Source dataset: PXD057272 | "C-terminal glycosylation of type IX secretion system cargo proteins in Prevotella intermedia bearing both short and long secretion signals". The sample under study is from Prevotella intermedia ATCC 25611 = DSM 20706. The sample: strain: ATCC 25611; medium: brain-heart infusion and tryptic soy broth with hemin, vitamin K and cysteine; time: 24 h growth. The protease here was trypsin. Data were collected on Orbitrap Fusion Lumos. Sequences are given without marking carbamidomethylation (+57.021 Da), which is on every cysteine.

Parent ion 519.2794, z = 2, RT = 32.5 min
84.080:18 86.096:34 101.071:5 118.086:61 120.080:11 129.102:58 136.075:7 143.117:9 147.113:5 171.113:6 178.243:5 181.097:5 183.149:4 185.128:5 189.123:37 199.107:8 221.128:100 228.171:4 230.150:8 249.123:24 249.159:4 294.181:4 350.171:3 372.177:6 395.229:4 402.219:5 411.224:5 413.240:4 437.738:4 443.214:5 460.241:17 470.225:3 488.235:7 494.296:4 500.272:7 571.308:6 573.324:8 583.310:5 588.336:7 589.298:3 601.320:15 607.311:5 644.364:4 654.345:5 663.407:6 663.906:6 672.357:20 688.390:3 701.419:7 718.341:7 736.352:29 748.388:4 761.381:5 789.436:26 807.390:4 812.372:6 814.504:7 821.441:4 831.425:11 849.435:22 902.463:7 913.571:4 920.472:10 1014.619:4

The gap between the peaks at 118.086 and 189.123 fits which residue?
A difference of 71.037 is observed; it matches alanine (A), residue mass 71.037.

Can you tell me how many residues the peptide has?
A total of 9 residues.

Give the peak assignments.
[(118.086, "y1 +V"), (189.123, "y2 +A"), (688.390, "y6"), (789.436, "y7 +T"), (249.123, "b2 +TF"), (350.171, "b3 +T"), (607.311, "b5 +KE"), (736.352, "b6 +E"), (849.435, "b7 +L"), (920.472, "b8 +A"), (171.113, "y2-H2O"), (413.240, "y4-H2O"), (460.241, "y8-NH3 2+"), (589.298, "b5-H2O"), (718.341, "b6-H2O"), (831.425, "b7-H2O"), (902.463, "b8-H2O"), (221.128, "a2"), (821.441, "a7"), (185.128, "internal LA"), (230.150, "internal TK"), (372.177, "internal EEL"), (443.214, "internal EELA"), (488.235, "internal TKEE"), (500.272, "internal KEEL"), (84.080, "immonium K-NH3"), (86.096, "immonium L/I"), (120.080, "immonium F")]

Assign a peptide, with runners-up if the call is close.
TFTKEELAV - very strong, 99%

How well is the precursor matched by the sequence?
By calculation the m/z is 519.2793, which means an error of +0.2 ppm.